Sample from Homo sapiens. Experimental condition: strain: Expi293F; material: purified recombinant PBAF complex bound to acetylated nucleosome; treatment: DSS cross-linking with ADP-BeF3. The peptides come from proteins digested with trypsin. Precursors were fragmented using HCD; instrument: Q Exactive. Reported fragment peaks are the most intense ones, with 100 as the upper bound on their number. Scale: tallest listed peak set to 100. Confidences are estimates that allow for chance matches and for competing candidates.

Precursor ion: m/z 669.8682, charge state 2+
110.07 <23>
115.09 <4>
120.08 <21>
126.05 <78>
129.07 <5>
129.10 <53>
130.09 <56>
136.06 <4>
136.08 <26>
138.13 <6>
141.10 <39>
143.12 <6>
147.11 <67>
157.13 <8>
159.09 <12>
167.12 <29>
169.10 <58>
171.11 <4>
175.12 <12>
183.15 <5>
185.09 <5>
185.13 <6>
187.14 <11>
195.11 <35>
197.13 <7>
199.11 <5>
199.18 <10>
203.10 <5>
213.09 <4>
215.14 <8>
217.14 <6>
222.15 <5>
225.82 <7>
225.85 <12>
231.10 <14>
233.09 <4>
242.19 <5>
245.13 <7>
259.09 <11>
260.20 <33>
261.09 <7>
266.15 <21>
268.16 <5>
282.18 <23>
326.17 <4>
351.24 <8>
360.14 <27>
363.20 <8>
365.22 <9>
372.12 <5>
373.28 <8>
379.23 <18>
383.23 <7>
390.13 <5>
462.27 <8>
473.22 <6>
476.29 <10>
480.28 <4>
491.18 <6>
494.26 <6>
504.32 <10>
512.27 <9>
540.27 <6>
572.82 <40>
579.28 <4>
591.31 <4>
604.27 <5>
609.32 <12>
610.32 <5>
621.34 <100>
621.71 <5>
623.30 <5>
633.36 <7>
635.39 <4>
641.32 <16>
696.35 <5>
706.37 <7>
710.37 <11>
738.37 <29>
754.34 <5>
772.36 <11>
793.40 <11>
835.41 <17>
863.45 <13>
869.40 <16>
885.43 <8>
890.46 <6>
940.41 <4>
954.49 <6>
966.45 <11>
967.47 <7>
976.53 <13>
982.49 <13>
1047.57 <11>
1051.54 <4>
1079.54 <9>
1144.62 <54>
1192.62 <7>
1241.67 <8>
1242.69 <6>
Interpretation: PPPALTEEMLLK
Certainty: secure, 99%
Modifications: none; Chemical formula: C61H103N13O18S; Calculated mass: 1337.7265 Da; Cleavages seen: 10 of 11; From protein: INO80 complex subunit B (INO80B, Q9C086); Position in protein: 204-215; Cleavage: one end was not made by the enzyme; Residues the ladder does not order: T6-E7
Fragment ions:
147.11 → y1
260.20 → y2
373.28 → y3
504.32 → y4
633.36 → y5
863.45 → y7
976.53 → y8
1047.57 → y9
1144.62 → y10
572.82 → y10++
1241.67 → y11
621.34 → y11++
195.11 → b2
363.20 → b4
476.29 → b5
706.37 → b7
835.41 → b8
966.45 → b9
1079.54 → b10
1192.62 → b11
129.10 → y1-H2O
130.09 → y1-NH3
242.19 → y2-H2O
167.12 → a2
1051.54 → a10
266.15 → int PPA
282.18 → int PAL
360.14 → int TEE
372.12 → int EEM-H2O
379.23 → int PPAL
383.23 → int PALT
390.13 → int EEM
473.22 → int LTEE
480.28 → int PPALT
491.18 → int TEEM
512.27 → int PALTE
609.32 → int PPALTE